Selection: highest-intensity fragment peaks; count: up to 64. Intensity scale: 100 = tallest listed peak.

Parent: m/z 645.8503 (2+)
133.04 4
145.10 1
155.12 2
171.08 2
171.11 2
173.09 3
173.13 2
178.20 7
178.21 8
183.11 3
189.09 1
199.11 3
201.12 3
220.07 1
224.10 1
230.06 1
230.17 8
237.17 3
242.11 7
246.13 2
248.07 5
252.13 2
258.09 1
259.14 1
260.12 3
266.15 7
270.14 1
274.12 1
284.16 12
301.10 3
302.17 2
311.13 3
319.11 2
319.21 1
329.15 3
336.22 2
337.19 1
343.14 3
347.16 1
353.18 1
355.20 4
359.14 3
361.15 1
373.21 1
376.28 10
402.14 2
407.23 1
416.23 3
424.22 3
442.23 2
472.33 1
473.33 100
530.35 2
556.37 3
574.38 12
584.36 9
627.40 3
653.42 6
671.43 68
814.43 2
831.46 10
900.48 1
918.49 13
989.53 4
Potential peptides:
  LSTASC(cam)PTPK(tmt) (99%)
Molecular formula: C52[13C]4H96N13[15N]O18S
Share of listed intensity explained: 82%
Bond coverage: 8 of 9
From protein: Gephyrin (Gphn, Q8BUV3)
Order not fixed by the main ion series: L1-S2
Fragment annotation: Imm-C(cam) at 133.04, int. TA-28 at 145.10, int. ST-18 at 171.08, int. PT-28 at 171.11, int. TA at 173.09, a2 at 173.13, b2-18 at 183.11, int. ST at 189.09, int. PT at 199.11, b2 at 201.12, int. SC(cam)-28 at 220.07, int. SC(cam)-18 at 230.06, tag ion at 230.17, int. STA-18 at 242.11, int. SC(cam) at 248.07, int. C(cam)P at 258.09, int. STA at 260.12, b3-18 at 284.16, int. ASC(cam)-18 at 301.10, b3 at 302.17, int. ASC(cam) at 319.11, int. STAS at 347.16, b4-18 at 355.20, int. C(cam)PT at 359.14, b4 at 373.21, y1 at 376.28, y5-18^2+ at 407.23, y5^2+ at 416.23, b5-18 at 442.23, y2 at 473.33, y3-18 at 556.37, y3 at 574.38, y4-18 at 653.42, y4 at 671.43, y5-17 at 814.43, y5 at 831.46, y6-18 at 900.48, y6 at 918.49, y7 at 989.53

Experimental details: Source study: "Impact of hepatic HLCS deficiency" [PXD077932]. Sample organism: Mus musculus. The digestion used trypsin. Mass spectrometer Orbitrap Fusion Lumos, fragmentation HCD.